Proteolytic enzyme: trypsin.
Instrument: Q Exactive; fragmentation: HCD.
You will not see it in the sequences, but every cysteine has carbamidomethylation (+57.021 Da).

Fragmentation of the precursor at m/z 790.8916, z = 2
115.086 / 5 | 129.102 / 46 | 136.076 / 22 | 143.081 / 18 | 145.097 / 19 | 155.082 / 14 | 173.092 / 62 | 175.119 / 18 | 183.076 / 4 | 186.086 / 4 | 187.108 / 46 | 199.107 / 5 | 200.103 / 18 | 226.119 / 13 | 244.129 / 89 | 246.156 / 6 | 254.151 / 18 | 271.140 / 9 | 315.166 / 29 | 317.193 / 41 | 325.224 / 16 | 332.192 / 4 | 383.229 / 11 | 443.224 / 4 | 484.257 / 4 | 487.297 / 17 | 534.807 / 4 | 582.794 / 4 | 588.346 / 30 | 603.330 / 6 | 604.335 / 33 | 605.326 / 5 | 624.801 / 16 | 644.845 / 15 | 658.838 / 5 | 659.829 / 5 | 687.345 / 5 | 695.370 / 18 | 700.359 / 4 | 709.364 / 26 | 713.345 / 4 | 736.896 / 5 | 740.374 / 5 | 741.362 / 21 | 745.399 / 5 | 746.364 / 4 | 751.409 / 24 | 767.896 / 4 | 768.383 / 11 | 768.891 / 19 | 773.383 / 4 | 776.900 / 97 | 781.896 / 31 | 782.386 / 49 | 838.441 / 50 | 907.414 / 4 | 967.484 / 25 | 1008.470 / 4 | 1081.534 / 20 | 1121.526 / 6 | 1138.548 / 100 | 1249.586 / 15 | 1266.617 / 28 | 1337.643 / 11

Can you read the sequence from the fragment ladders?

With m/z 790.8916 and charge 2+, the precursor has a neutral mass of 1579.769 Da.

y fragments, read from the C-terminus, starting with one water and one proton (19.018):
y1 175.119: +156.101 = R
y2 246.156: +71.037 = A
y3 317.193: +71.037 = A
y5 487.297: +170.104 = possibly A + V, or G + L/I (order not shown)
y6 588.346: +101.049 = T
y7 751.409: +163.063 = Y
y8 838.441: +87.032 = S
y9 967.484: +129.043 = E
y10 1081.534: +114.050 = N
y11 1138.548: +57.014 = G
y12 1266.617: +128.069 = Q
y13 1337.643: +71.026 = A
Remaining mass between the last y ion and MH+: 243.13 = possibly D + K, or R + S (order not shown)

b ions, from the N-terminus, starting at a proton (1.007):
b2 173.092: +172.085 = possibly A + T (order not shown)
b3 244.129: +71.037 = A
b4 315.166: +71.037 = A
b5 443.224: +128.058 = Q

Result: [172.085 Da]AAQGNESYT[170.104 Da]AAR, incomplete where a mass is shown.

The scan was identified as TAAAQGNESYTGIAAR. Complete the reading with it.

172.085 = TA (calculated 172.085)
170.104 = GI (calculated 170.106)
The peptide's calculated mass is 1579.759 Da.

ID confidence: confident
Peaks accounted for:
  115.086 AA-CO internal
  136.076 Imm-Y
  143.081 AA internal
  145.097 a2
  155.082 b2-H2O
  173.092 b2
  175.119 y1
  186.086 QG internal
  200.103 AQ internal
  226.119 b3-H2O
  244.129 b3
  246.156 y2
  271.140 AAQ internal
  315.166 b4
  317.193 y3
  443.224 b5
  487.297 y5
  588.346 y6
  624.801 y12-H2O(2+)
  751.409 y7
  838.441 y8
  967.484 y9
  1081.534 y10
  1121.526 y11-NH3
  1138.548 y11
  1249.586 y12-NH3
  1266.617 y12
  1337.643 y13